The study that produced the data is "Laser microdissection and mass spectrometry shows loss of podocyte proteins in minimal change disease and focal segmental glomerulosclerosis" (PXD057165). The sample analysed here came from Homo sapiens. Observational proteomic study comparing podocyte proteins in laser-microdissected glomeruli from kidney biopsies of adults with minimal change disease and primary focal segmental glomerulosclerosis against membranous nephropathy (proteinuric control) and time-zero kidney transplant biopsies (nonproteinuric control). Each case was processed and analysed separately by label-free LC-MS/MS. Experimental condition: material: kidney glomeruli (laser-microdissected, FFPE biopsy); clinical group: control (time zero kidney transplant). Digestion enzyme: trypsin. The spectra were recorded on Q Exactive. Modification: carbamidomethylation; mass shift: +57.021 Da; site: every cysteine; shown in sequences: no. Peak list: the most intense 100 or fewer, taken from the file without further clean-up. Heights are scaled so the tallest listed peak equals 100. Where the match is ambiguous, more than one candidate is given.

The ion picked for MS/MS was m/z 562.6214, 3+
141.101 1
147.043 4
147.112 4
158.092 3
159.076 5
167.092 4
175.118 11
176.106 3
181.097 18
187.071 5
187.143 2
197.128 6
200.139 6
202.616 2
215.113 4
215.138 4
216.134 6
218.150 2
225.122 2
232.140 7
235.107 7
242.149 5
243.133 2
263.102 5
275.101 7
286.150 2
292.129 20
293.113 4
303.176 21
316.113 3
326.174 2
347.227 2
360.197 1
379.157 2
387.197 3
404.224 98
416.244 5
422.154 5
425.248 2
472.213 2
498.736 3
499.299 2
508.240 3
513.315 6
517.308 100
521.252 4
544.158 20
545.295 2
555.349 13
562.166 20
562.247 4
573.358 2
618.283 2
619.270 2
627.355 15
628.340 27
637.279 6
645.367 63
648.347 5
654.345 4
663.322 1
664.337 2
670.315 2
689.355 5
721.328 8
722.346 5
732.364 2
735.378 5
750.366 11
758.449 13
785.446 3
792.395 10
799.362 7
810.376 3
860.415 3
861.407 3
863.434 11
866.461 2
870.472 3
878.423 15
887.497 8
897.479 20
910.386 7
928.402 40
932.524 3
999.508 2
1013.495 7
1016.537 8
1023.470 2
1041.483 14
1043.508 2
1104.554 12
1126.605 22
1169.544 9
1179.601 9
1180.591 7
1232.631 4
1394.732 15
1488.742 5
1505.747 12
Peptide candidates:
1. YQSKYEELQITAGR (firm)
PTMs: none
Theoretical neutral mass: 1684.8420 Da
Precursor mass error: +0.2 ppm
Explained intensity: 65%
Backbone bonds with an ion: 12 of 13
Cleavage: one end was not made by the enzyme
Order not fixed by the main ion series: Y1-Q2
Explained peaks: 158.092 [y1-17], 175.118 [y1], 187.143 [internal IT-28], 197.128 [internal IT-18], 202.616 [y4(2+)], 215.113 [y2-17], 215.138 [internal IT], 216.134 [internal SK], 225.122 [internal EL-18], 232.140 [y2], 242.149 [internal LQ], 243.133 [internal EL], 275.101 [b2-17], 286.150 [y3-17], 292.129 [b2], 293.113 [internal YE], 303.176 [y3], 379.157 [b3], 387.197 [y4-17], 404.224 [y4], 422.154 [internal YEE], 499.299 [y5-18], 508.240 [internal SKYE], 517.308 [y5], 521.252 [b8(2+)], 627.355 [y6-18], 628.340 [y6-17], 645.367 [y6], 654.345 [y11(2+)], 670.315 [b5], 689.355 [y12-17(2+)], 758.449 [y7], 799.362 [b6], 870.472 [y8-17], 887.497 [y8], 910.386 [b7-18], 928.402 [b7], 999.508 [y9-17], 1013.495 [a8], 1016.537 [y9], 1023.470 [b8-18], 1041.483 [b8], 1169.544 [b9], 1179.601 [y10], 1394.732 [y12], 1505.747 [y13-17]